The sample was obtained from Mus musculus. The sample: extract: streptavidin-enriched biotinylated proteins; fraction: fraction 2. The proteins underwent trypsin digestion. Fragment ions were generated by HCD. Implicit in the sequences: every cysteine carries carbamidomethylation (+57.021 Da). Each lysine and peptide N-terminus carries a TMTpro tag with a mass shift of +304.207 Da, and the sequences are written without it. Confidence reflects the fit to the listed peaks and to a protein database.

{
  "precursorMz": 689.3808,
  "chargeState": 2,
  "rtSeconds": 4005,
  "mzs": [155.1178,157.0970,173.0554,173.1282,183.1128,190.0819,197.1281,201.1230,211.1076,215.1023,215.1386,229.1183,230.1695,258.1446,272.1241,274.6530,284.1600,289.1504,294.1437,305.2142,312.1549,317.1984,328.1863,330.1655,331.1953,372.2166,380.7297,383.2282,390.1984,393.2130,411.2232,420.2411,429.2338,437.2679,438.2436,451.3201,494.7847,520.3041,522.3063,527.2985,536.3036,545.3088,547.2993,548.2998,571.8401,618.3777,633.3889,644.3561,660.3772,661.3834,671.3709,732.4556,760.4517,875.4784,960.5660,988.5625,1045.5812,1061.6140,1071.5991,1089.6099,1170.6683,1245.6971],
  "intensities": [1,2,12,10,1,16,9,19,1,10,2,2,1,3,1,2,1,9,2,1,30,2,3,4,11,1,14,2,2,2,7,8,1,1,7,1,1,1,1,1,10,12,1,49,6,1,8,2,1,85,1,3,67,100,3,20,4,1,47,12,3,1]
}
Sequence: DQIVDLTVGN (secure, 99%)
Mods: only the fixed ones | Chemical formula: C53[13C]7H101N13[15N]2O21 | Monoisotopic mass: 1376.7472 Da | Precursor mass error: -0.1 ppm | Intensity explained: 85% | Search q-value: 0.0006 | Source protein: Keratin, type I cytoskeletal 9 (KRT9, P35527) | Termini: one end was not made by the enzyme | Residues whose order the peaks leave open: none
Peak labels: b5 = 875.4784 | b3 = 661.3834 | b4 = 760.4517 | b2 = 548.2998 | b7-H2O = 1071.5991 | int. DLT-H2O = 312.1549 | b6 = 988.5625 | int. TV = 201.1230 | y2 = 190.0819 | b7 = 1089.6099 | y2-NH3 = 173.0554 | int. TV-CO = 173.1282 | int. VD = 215.1023 | y3 = 289.1504 | int. LT-H2O = 197.1281 | b1 = 420.2411 | a3 = 633.3889 | int. DLT = 330.1655 | b8-H2O = 1170.6683 | int. IVD = 328.1863 | a4 = 732.4556 | int. TVG = 258.1446 | a6 = 960.5660 | y4 = 390.1984 | int. DL = 229.1183 | int. LT = 215.1386 | int. VG = 157.0970 | b3-NH3 = 644.3561 | a7 = 1061.6140 | y3-NH3 = 272.1241 | a2 = 520.3041 | int. TV-H2O = 183.1128 | b9 = 1245.6971 | intact tag = 305.2142 | int. VDLT = 429.2338